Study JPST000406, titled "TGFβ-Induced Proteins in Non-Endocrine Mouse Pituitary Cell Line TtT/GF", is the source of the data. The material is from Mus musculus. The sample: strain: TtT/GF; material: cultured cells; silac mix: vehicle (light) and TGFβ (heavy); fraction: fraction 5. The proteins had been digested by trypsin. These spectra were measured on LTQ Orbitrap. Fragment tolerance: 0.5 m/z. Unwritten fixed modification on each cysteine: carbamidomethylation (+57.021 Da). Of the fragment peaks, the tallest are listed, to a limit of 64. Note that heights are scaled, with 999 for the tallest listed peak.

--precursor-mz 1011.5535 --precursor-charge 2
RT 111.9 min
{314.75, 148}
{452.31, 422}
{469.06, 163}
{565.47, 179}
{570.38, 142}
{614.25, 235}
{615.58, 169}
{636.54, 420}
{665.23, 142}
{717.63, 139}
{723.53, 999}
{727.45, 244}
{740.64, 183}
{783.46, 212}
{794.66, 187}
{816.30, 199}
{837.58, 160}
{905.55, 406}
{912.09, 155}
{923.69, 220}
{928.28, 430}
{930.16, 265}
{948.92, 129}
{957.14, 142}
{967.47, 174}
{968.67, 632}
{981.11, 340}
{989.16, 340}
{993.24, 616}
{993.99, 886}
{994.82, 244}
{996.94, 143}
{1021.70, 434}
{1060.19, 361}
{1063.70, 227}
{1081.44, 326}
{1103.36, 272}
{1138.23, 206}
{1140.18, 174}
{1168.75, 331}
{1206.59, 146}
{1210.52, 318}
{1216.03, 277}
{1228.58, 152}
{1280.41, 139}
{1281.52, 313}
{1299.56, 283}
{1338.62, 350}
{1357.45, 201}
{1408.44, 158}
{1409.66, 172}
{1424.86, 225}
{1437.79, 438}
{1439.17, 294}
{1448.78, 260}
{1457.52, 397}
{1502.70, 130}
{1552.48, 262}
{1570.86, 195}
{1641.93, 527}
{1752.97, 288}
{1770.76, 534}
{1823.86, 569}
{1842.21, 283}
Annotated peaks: 452.31 y4; 565.47 y5; 636.54 y6; 723.53 y7; 794.66 b8-H2O; 837.58 y8-NH3; 905.55 y17²⁺; 923.69 b9-H2O; 967.47 y9; 1063.70 y10-H2O; 1081.44 y10; 1168.75 b11; 1210.52 y11; 1299.56 b12; 1338.62 y12; 1437.79 y13; 1570.86 b15; 1641.93 b16; 1752.97 b17-H2O; 1770.76 b17; 1842.21 b18
Top candidate: VLTVTAVQENLMSALAEAR[+6.0201]
Confidence: very high
Modifications: a heavy SILAC label on R19
Formula: C80[13C]6H150N24O29S
Monoisotopic mass: 2021.0923 Da
Precursor mass error: +0.1 ppm
Intensity explained: 39%
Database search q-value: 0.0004
Observed mass: 2021.092 Da
Order not shown by the fragments: V1-L2, T3-A6